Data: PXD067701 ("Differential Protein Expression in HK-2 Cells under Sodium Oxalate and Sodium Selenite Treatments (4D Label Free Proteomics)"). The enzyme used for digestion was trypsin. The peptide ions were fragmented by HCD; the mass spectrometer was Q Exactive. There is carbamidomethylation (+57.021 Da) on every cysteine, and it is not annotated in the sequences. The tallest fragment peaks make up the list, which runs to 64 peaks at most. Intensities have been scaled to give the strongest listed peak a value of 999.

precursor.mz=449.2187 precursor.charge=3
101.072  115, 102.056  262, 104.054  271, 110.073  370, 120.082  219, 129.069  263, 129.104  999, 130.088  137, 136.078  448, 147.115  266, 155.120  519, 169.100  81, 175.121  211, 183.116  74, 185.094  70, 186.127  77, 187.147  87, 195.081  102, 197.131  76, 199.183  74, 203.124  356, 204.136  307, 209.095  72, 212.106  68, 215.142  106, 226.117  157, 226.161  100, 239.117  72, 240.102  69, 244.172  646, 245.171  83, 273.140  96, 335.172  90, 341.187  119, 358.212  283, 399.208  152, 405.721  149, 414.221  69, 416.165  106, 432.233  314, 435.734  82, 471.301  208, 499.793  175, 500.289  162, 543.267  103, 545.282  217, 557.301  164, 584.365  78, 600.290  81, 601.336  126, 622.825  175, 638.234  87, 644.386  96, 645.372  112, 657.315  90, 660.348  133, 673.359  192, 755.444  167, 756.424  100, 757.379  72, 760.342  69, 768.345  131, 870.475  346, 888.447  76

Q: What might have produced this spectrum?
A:
#1 EQDYHLQPMGK | confident, 99%

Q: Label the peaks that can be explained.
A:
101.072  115 Q immonium, 102.056  262 a1, 104.054  271 M immonium, 110.073  370 H immonium, 120.082  219 ?, 129.069  263 ?, 129.104  999 y1-H2O, 130.088  137 y1-NH3, 136.078  448 Y immonium, 147.115  266 y1, 155.120  519 ?, 169.100  81 ?, 175.121  211 ?, 183.116  74 ?, 185.094  70 ?, 186.127  77 y2-H2O, 187.147  87 ?, 195.081  102 ?, 197.131  76 ?, 199.183  74 ?, 203.124  356 ?, 204.136  307 y2, 209.095  72 ?, 212.106  68 ?, 215.142  106 ?, 226.117  157 ?, 226.161  100 ?, 239.117  72 ?, 240.102  69 b2-H2O, 244.172  646 ?, 245.171  83 ?, 273.140  96 ?, 335.172  90 y3, 341.187  119 ?, 358.212  283 ?, 399.208  152 ?, 405.721  149 y7++, 414.221  69 y4-H2O, 416.165  106 ?, 432.233  314 y4, 435.734  82 ?, 471.301  208 ?, 499.793  175 ?, 500.289  162 ?, 543.267  103 y5-NH3, 545.282  217 ?, 557.301  164 ?, 584.365  78 ?, 600.290  81 y10-NH3++, 601.336  126 ?, 622.825  175 ?, 638.234  87 ?, 644.386  96 ?, 645.372  112 ?, 657.315  90 ?, 660.348  133 ?, 673.359  192 ?, 755.444  167 ?, 756.424  100 ?, 757.379  72 ?, 760.342  69 ?, 768.345  131 b6-H2O, 870.475  346 ?, 888.447  76 ?

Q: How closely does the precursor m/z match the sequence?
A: Calculation gives m/z 449.2117, hence an error of +15.6 ppm.